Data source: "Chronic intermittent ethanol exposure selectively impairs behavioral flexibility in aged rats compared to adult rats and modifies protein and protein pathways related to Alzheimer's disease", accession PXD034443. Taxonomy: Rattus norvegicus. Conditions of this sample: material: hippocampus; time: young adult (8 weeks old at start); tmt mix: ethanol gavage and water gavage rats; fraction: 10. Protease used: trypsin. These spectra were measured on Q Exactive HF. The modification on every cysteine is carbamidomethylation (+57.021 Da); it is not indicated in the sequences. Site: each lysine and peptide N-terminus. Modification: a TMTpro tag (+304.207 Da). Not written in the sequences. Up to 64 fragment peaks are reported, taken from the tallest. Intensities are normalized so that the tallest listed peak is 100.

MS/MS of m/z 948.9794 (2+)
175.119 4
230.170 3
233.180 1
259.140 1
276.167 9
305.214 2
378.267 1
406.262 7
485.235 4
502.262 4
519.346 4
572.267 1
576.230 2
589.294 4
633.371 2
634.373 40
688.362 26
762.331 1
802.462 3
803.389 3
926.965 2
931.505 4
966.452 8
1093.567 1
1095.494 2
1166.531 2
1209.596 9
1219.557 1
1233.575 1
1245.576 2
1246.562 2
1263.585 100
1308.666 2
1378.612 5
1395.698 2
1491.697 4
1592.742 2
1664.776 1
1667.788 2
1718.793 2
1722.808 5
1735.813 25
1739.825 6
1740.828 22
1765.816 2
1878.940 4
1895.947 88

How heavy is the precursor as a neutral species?
1895.944 Da [(m/z − 1.00728) × 2].

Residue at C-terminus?
Arginine, written R.

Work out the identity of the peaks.
- 175.119: y1 +R
- 276.167: y2 +T
- 502.262: y4 +PE
- 589.294: y5 +S
- 688.362: y6 +V
- 803.389: y7 +D
- 966.452: y8 +Y
- 1095.494: y9 +E
- 1166.531: y10 +A
- 1263.585: y11 +P
- 1378.612: y12 +D
- 1491.697: y13 +L
- 406.262: b1 +T
- 519.346: b2 +L
- 634.373: b3 +D
- 802.462: b5 +PA
- 931.505: b6 +E
- 1209.596: b8 +YD
- 1308.666: b9 +V
- 1395.698: b10 +S
- 259.140: y2-NH3
- 485.235: y4-NH3
- 572.267: y5-NH3
- 1245.576: y11-H2O
- 1246.562: y11-NH3
- 378.267: a1
- 576.230: internal-PAEYD
- 305.214: intact tag

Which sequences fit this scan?
TLDPAEYDVSPETR [0.99]

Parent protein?
NADH dehydrogenase [ubiquinone] 1 beta subcomplex subunit 4 (Ndufb4, A0A8I5ZPY8), residues 17 to 30; it is shared, with other genes numbering 1.

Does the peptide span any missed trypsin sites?
Count: 0.

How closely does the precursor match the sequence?
Computed m/z 948.9791, giving +0.3 ppm error.

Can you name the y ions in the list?
y1, y2, y4, y5, y6, y7, y8, y9, y10, y11, y12 and y13.